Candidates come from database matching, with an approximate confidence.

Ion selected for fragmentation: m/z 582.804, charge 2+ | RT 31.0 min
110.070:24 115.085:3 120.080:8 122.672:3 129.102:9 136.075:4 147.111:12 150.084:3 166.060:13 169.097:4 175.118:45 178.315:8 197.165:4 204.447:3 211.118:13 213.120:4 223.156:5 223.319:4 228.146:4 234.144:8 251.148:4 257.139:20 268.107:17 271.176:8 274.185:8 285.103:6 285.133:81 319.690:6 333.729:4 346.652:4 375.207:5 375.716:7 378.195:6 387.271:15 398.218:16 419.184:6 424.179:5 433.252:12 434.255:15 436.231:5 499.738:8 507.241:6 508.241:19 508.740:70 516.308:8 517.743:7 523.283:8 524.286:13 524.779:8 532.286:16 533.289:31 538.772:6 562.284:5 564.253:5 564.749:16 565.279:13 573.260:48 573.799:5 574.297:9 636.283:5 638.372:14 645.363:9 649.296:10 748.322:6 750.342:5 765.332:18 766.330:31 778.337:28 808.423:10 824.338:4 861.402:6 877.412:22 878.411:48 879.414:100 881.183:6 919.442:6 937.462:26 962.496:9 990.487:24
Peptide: AREYEEVLR
How sure: 0.99
PTMs: none; Chemical formula: C50H81N15O17; Calculated monoisotopic mass: 1163.5935 Da; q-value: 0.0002
Peak annotations: {"y_1": 175.118, "b_6": 778.337, "y_7": 937.462, "b_8": 990.487, "b_7": 877.412, "y_3": 387.271, "b_2-NH3": 211.118, "y_6": 808.423, "b_5": 649.296, "precursor-NH3^2": 574.297, "a_8": 962.496, "y_5": 645.363, "y_2-NH3": 271.176, "y_4": 516.308, "y_8-NH3^2": 538.772, "y_7-H2O": 919.442, "a_6": 750.342, "precursor-H2O^2": 573.799, "b_2": 228.146, "imm Y": 136.075}
Likely also present: FHIEEEGSSK/2 at m/z 581.77, with y_1 147.111, y_2 234.144, b_2 285.133, y_4 378.195, b_3 398.218, y_5 507.241, y_6 636.283, y_7 765.332, y_8 878.411

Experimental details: The study's record names Yarrowia lipolytica and Rhodotorula toruloides. The sample: strain: IFO0880; material: cells; method: label-free data-dependent acquisition, Orbitrap Fusion Lumos. Digestion enzyme: trypsin. Note that fragmentation was by HCD.